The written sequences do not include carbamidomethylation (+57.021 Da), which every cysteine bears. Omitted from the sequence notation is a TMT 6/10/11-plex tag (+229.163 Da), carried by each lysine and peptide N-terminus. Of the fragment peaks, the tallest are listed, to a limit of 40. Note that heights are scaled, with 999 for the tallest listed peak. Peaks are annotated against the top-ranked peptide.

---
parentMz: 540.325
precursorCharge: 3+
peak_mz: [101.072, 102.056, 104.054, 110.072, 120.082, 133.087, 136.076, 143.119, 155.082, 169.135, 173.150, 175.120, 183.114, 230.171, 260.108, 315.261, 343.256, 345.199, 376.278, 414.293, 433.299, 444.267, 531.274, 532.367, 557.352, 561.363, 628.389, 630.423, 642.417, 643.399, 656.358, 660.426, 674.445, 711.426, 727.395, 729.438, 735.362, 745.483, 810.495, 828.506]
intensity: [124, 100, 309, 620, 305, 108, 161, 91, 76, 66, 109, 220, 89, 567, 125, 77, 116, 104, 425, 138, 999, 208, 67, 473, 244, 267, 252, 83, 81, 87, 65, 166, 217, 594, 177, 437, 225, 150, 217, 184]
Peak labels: 376.278 y1 +K, 433.299 y2 +G, 532.367 y3 +V, 660.426 y4 +Q, 345.199 b1 +D, 444.267 b2 +V, 557.352 b3 +L, 628.389 b4 +A, 729.438 b5 +T, 828.506 b6 +V, 642.417 y4-H2O, 643.399 y4-NH3, 711.426 b5-H2O, 810.495 b6-H2O, 260.108 int. MQ, 101.072 immonium Q, 104.054 immonium M, 230.171 cleaved tag
Match: DVLATVMQVGK
Confidence: almost certain, 99%
Close rivals: n/a
Chemical formula: C66[13C]8H129N15[15N]2O20S | Calculated monoisotopic mass: 1617.9530 Da | Share of listed intensity explained: 61% | Bond coverage: 10 of 10 | Order not shown by the fragments: none

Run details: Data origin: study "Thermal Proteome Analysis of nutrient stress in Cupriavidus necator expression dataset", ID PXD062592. This one is from Cupriavidus necator H16. Sample conditions: strain: H16; material: cells. The peptides come from proteins digested with trypsin. Measurements were performed with Q Exactive as the instrument. Multiply charged fragments may be listed at their singly charged m/z, since the data were charge-deconvoluted.